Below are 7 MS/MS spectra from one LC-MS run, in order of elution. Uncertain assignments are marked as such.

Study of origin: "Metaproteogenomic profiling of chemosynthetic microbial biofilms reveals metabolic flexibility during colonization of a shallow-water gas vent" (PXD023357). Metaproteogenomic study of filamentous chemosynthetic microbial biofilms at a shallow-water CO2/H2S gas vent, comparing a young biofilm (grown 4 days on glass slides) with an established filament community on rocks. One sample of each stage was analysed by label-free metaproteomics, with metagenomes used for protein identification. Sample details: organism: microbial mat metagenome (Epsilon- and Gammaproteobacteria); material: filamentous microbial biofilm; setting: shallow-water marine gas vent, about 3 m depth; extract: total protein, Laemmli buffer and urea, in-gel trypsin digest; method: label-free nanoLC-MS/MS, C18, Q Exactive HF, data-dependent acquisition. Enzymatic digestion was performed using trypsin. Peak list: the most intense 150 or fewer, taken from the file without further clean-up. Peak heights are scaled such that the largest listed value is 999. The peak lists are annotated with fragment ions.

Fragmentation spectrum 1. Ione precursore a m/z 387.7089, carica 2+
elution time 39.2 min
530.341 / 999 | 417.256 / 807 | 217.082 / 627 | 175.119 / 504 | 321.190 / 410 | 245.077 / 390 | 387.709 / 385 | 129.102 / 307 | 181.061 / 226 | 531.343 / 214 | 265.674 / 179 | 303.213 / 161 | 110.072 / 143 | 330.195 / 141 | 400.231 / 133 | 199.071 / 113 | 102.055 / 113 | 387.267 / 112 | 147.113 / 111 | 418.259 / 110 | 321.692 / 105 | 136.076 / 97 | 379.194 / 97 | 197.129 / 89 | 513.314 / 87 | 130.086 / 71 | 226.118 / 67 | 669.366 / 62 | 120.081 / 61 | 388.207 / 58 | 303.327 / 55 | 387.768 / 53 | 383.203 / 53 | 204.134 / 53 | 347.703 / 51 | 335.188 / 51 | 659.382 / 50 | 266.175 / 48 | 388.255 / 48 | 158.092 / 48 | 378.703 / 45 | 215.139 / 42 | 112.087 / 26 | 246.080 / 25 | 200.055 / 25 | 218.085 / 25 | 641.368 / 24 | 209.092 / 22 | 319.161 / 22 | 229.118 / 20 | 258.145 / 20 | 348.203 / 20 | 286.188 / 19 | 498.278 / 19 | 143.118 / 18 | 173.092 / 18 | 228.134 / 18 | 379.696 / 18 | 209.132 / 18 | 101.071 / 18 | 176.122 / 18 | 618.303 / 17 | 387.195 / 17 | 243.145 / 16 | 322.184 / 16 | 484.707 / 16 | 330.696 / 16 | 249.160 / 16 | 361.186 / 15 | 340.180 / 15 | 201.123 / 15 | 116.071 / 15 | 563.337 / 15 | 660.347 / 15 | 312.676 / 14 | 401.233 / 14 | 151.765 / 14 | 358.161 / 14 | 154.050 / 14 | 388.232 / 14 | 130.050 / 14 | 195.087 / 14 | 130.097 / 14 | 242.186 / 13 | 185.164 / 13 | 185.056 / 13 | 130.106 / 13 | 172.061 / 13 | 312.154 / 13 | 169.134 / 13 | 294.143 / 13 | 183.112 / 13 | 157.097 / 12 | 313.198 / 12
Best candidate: unknown
Neutral mass: 773.403 Da

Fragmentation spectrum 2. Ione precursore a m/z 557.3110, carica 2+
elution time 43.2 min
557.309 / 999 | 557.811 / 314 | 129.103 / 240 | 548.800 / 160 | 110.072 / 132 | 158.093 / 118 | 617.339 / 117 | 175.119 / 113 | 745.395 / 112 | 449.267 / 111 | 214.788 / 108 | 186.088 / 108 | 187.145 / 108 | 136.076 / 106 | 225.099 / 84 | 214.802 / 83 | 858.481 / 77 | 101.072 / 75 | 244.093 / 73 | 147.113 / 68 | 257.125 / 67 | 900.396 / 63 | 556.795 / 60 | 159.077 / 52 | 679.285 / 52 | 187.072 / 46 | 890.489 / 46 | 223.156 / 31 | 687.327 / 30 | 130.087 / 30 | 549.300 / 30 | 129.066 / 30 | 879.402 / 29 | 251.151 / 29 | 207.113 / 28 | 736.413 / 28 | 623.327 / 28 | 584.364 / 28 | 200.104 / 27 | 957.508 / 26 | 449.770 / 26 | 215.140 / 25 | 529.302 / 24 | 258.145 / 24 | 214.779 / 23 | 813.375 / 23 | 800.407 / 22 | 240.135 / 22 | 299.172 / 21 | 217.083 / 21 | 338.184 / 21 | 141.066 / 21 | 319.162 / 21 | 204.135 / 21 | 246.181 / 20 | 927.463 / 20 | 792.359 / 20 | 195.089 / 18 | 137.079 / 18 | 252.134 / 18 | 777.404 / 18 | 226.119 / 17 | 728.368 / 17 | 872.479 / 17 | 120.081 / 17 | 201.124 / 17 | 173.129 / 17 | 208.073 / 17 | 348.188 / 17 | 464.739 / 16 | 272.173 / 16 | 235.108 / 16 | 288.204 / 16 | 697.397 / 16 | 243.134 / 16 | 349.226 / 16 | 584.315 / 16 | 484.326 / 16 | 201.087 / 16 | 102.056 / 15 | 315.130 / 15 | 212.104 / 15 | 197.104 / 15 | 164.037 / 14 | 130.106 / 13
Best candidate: unidentified
Neutral mass: 1112.607 Da

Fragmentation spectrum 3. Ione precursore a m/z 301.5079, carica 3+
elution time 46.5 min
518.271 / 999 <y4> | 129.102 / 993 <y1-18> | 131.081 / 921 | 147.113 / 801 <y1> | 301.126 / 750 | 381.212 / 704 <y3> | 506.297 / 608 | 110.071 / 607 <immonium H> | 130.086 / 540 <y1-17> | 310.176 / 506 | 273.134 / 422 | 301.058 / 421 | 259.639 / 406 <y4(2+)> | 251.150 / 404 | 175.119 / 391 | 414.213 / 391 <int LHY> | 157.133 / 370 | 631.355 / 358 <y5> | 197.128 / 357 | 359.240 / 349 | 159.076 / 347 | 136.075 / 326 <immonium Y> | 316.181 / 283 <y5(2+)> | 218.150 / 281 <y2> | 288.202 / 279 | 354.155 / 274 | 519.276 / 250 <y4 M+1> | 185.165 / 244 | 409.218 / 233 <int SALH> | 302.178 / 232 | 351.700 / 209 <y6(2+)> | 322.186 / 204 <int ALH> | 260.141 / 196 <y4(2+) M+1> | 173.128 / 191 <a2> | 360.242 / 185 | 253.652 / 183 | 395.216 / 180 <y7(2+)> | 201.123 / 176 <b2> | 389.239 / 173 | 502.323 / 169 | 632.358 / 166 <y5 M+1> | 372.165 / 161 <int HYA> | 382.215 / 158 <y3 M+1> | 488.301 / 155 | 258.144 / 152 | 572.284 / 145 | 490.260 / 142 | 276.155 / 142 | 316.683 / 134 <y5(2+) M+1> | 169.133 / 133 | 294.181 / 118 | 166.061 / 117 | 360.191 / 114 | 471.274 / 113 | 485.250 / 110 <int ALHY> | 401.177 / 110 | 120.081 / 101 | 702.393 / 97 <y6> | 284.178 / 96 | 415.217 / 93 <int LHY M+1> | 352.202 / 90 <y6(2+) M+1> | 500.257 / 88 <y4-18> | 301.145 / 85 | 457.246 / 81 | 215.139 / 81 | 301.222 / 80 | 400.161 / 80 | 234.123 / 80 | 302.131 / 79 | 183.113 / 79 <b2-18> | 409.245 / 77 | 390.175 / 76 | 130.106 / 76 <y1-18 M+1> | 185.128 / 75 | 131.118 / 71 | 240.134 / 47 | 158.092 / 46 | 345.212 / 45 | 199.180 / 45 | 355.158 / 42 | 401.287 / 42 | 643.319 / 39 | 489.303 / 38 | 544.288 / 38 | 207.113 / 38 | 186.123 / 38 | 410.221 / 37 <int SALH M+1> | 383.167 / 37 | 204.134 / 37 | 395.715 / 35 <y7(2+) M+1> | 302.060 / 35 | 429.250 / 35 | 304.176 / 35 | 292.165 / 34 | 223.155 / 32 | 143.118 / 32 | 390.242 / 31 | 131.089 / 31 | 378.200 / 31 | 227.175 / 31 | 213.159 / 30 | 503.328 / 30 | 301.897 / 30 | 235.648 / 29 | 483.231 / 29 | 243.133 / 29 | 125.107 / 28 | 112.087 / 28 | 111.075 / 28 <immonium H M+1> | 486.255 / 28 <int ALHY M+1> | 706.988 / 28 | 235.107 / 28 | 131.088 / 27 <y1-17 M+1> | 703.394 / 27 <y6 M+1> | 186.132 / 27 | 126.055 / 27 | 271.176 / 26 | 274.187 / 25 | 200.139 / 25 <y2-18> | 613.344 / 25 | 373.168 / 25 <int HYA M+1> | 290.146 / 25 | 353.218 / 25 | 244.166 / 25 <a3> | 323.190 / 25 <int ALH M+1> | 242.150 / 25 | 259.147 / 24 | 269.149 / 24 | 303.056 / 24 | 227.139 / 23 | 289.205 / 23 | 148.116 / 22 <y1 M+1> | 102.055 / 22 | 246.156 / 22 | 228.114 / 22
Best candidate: LSALHYAK
Match probability: 99%
Molecular formula: C42H67N11O11
Backbone bonds with an ion: 7 of 7
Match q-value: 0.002
Neutral mass: 901.502 Da
Residues whose order the peaks leave open: none

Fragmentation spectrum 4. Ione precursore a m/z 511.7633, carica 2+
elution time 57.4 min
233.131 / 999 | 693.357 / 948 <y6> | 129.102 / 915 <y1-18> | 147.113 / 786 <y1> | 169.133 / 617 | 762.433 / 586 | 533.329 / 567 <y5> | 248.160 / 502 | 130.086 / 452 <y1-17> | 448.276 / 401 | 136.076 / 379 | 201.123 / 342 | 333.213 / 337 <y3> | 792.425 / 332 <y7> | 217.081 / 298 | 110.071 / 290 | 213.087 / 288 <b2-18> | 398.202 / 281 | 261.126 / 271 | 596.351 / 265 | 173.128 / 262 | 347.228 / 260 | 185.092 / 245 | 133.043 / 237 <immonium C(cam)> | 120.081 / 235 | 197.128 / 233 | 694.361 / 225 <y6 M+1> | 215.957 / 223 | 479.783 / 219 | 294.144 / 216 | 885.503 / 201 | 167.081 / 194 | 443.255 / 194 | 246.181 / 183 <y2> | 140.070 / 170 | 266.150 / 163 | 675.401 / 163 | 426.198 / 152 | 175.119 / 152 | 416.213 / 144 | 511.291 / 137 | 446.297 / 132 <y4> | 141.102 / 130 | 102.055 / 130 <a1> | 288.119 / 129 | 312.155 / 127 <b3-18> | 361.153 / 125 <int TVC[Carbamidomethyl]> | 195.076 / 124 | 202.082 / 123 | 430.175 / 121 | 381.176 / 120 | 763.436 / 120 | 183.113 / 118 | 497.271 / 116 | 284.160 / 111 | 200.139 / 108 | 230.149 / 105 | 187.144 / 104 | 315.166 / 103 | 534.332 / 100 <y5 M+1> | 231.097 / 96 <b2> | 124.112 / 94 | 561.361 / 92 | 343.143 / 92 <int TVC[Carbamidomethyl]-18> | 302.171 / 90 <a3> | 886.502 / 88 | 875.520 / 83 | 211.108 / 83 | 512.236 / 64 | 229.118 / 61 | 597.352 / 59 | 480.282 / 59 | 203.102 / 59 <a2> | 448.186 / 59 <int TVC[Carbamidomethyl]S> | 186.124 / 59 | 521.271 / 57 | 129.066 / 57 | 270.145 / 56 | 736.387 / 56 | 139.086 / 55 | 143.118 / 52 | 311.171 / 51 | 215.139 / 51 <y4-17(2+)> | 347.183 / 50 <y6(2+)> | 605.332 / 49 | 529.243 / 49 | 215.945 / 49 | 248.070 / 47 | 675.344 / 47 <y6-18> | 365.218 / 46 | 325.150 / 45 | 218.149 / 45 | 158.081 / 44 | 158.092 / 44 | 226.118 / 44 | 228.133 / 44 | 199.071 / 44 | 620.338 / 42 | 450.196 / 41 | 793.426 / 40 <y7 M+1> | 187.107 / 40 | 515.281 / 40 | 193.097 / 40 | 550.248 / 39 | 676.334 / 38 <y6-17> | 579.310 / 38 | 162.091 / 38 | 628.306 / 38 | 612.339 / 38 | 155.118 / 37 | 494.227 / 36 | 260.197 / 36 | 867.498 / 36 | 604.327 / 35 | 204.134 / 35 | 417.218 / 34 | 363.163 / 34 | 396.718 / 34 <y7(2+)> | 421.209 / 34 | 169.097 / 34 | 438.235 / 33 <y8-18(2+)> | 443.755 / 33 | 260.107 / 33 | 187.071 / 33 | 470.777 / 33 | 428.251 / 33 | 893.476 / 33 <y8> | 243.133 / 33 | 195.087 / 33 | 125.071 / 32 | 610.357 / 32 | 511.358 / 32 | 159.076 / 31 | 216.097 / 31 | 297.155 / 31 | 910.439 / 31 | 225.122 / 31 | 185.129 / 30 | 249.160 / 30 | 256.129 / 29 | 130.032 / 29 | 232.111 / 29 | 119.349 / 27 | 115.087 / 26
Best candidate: ETVC[Carbamidomethyl]SLSVK
Match probability: 99%
Molecular formula: C42H75N11O16S
Backbone bonds with an ion: 8 of 8
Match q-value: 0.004
Neutral mass: 1021.512 Da
Residues whose order the peaks leave open: none

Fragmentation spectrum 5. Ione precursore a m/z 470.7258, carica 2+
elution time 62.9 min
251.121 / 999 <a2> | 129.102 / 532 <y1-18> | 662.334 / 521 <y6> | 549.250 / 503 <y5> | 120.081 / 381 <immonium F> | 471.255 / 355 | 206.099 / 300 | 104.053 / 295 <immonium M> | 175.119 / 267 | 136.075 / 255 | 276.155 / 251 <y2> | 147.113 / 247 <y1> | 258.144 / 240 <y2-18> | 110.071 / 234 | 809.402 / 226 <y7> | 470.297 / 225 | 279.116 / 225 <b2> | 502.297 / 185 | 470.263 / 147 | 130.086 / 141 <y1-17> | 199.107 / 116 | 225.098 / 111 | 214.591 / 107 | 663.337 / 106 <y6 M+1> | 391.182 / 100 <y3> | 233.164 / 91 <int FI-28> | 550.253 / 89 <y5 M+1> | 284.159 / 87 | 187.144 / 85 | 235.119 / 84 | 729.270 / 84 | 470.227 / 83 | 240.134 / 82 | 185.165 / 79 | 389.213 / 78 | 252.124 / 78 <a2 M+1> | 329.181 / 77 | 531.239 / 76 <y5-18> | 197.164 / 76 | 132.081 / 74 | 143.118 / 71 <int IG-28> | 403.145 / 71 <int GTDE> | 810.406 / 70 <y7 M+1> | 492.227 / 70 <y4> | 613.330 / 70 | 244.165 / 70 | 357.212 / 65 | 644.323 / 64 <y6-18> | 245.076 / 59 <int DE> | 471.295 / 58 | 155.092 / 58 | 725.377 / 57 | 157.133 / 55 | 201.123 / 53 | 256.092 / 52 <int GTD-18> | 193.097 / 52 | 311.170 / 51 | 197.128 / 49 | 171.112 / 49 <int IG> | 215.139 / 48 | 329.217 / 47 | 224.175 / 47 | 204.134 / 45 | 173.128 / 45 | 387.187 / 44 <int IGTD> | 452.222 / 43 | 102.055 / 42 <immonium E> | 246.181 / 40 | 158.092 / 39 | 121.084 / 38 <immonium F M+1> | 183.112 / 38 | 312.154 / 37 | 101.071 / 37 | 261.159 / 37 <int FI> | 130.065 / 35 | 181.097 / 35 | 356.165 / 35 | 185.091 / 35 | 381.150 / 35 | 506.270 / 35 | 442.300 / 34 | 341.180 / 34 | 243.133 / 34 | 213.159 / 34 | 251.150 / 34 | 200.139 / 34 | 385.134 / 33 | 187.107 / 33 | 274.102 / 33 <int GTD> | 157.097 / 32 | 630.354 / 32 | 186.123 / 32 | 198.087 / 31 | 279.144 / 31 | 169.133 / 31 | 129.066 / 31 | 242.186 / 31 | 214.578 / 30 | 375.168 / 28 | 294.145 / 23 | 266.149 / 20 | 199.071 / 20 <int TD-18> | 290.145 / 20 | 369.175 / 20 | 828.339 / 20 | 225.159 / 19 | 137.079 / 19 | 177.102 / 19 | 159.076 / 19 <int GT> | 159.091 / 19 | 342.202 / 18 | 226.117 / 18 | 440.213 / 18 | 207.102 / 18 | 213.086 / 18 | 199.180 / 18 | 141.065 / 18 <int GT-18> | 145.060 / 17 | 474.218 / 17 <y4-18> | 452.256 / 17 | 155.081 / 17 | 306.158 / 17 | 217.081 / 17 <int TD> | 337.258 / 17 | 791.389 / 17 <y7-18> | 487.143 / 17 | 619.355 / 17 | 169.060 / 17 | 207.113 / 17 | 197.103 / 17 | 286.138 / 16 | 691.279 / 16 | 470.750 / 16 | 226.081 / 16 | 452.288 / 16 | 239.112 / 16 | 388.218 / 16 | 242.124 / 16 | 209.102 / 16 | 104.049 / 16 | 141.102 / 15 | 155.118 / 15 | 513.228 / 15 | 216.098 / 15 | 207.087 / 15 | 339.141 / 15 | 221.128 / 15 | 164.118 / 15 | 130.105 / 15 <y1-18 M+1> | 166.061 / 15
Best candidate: MFIGTDEK
Match probability: 99%
Molecular formula: C41H65N9O14S
Backbone bonds with an ion: 7 of 7
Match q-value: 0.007
Neutral mass: 939.437 Da
Residues whose order the peaks leave open: none

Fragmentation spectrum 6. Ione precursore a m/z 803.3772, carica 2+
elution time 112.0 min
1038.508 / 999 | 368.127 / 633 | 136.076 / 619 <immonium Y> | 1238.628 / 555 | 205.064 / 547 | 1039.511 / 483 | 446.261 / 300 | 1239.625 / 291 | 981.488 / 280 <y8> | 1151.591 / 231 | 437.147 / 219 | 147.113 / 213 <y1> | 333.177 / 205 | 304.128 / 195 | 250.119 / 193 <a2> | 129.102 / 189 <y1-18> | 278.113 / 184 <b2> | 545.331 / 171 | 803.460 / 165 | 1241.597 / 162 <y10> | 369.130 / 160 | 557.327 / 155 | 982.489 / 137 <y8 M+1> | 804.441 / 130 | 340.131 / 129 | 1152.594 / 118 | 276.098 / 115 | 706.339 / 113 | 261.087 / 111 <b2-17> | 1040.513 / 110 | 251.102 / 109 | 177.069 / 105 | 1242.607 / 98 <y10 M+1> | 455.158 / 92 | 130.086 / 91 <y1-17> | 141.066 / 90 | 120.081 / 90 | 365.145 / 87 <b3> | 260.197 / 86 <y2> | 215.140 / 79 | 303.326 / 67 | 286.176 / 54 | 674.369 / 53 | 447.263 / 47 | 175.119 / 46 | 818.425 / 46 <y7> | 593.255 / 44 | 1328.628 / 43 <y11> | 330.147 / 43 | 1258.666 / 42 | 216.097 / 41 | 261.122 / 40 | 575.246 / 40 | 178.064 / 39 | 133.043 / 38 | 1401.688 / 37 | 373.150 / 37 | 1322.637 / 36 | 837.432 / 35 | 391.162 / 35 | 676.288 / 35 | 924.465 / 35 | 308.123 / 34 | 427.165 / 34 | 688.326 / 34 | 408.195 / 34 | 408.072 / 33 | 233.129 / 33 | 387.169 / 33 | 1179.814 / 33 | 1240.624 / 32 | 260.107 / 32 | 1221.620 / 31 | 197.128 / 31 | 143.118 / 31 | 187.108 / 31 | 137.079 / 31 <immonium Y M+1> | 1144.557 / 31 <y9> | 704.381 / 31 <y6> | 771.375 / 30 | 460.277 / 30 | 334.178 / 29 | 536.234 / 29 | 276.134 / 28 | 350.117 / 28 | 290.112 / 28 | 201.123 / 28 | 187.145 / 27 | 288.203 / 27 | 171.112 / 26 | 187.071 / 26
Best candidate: NYSPYYNTIDDLK
Match probability: 95%
Molecular formula: C73H104N16O25
Backbone bonds with an ion: 8 of 12
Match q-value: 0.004
Neutral mass: 1604.740 Da
Residues whose order the peaks leave open: N1-Y2, T8-D11

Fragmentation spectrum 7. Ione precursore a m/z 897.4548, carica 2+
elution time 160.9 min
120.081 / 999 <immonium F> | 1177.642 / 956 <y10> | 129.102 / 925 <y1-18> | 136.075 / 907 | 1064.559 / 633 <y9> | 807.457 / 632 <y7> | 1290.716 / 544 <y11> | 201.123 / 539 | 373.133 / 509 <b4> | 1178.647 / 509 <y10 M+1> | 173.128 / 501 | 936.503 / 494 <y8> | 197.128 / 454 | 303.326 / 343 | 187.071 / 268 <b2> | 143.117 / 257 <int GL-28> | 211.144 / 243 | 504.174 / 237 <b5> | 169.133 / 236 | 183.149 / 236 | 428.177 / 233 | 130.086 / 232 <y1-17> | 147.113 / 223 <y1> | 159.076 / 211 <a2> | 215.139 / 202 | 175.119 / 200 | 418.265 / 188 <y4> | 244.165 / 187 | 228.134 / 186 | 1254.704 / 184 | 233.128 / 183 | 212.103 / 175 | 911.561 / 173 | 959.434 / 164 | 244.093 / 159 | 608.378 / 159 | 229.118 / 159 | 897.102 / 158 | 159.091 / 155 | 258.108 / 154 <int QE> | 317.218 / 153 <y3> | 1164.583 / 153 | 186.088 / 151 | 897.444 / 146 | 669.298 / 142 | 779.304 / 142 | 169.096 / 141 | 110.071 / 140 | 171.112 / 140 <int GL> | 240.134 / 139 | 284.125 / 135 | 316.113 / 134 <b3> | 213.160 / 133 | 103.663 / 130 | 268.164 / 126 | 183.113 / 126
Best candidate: DAEGMILQEFIETGLK
Match probability: 99%
Molecular formula: C79H128N18O27S
Backbone bonds with an ion: 11 of 15
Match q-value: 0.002
Neutral mass: 1792.895 Da
Residues whose order the peaks leave open: D1-A2, F10-E12, G14-L15